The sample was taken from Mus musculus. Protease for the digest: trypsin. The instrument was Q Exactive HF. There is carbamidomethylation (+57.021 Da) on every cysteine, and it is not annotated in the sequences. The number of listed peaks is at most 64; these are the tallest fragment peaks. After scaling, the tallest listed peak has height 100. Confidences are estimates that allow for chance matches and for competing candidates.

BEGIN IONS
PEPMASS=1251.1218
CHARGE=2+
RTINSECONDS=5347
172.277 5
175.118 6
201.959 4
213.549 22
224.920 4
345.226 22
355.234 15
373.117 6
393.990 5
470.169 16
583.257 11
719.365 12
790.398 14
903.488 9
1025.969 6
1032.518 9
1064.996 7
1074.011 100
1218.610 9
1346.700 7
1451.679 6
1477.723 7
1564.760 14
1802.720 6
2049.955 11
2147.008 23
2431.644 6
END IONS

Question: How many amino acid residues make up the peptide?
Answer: 23 residues in total.

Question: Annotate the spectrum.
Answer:
1074.011	y20++
2147.008	y20
345.226	y3
470.169	internal-PPCD
355.234	b3
1564.760	y15
790.398	y8
719.365	y7
2049.955	y19
583.257	internal-PPCDL
903.488	y9
1032.518	y10
1218.610	y12
1064.996	y20-H2O++
1346.700	y13
1477.723	y14
175.118	y1
1451.679	b13-H2O
373.117	internal-PCD

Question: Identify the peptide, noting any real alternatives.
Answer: ALK[+42.0106]PPCDLSMQSVEIAGTTDGIR (fairly high); [+42.0106]-ALKPPCDLSMQSVEIAGTTDGIR (very low)